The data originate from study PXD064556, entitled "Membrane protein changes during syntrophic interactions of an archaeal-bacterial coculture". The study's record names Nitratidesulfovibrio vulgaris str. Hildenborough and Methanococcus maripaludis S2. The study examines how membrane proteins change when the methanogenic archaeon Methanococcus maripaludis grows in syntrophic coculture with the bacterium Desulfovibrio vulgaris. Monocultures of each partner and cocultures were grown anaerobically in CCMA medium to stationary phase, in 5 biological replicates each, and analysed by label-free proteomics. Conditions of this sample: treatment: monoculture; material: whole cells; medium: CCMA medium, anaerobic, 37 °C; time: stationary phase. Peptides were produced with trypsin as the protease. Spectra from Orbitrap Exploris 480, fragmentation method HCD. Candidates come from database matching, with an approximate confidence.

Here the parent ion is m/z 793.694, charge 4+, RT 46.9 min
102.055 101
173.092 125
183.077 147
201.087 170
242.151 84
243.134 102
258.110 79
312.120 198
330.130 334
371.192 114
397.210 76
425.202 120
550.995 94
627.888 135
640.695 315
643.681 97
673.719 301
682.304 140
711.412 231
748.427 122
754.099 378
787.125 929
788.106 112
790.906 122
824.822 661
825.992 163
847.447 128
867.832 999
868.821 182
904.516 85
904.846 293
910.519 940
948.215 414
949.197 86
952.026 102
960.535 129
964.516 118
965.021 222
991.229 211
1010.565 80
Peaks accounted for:
627.888: y10^2
825.992: y14^2
550.995: y14^3
960.535: y17^2
640.695: y17^3
673.719: y18^3
711.412: y19^3
754.099: y20^3
787.125: y21^3
824.822: y22^3
867.832: y23^3
910.519: y24^3
948.215: y25^3
991.229: y26^3
201.087: b2
330.130: b3
952.026: y17-NH3^2
183.077: b2-H2O
312.120: b3-H2O
425.202: b4-H2O
682.304: b6-H2O
102.055: a1
173.092: a2
242.151: internal LQ
243.134: internal EL
258.110: internal QE
371.192: internal ELQ
397.210: internal PDAL
Putative IDs:
#1 EAELQEIVQLVGPDALPDRERVILEIAR [90%]
Mods: none
Chemical formula: C139H235N39O45
Calculated mass: 3170.7299 Da
Share of listed intensity explained: 83%
Bonds covered: 12 of 27
Organism: Methanococcus maripaludis
Stretches of unproven order: E1-A2, G12-D14, A15-D18, R19-R28